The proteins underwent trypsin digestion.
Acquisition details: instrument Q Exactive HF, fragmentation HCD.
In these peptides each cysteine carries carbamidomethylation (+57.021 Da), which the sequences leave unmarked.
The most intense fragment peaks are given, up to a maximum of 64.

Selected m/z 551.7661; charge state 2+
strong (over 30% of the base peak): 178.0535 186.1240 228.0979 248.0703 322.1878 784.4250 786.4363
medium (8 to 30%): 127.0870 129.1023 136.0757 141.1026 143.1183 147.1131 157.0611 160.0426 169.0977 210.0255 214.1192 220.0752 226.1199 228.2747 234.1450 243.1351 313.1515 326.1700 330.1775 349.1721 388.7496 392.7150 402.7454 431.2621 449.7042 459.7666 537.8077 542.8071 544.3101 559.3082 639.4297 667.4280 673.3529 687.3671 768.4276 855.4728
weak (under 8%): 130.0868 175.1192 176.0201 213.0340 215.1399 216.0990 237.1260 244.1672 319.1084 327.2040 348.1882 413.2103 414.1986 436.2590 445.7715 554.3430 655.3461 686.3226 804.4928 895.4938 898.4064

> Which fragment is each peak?
y1 +K (147.1131); y2 +S (234.1450); y3 +N[Deamidated] (349.1721); y5 +PL (559.3082); y7 +GA (687.3671); y8 +P (784.4250); y8^2+ (392.7150); b2 +SC (248.0703); b3 +A (319.1084); y1-H2O (129.1023); y1-NH3 (130.0868); a2 (220.0752)

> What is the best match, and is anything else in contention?
SCAPGAPLN[Deamidated]SK, 90%

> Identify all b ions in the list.
b2 and b3.

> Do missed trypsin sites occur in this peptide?
There are none.

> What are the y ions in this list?
y1, y2, y3, y5, y7 and y8.

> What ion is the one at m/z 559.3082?
The peak at m/z 559.3082 is assigned to y5, which represents the last 5 residues (PLNSK), charge 1+.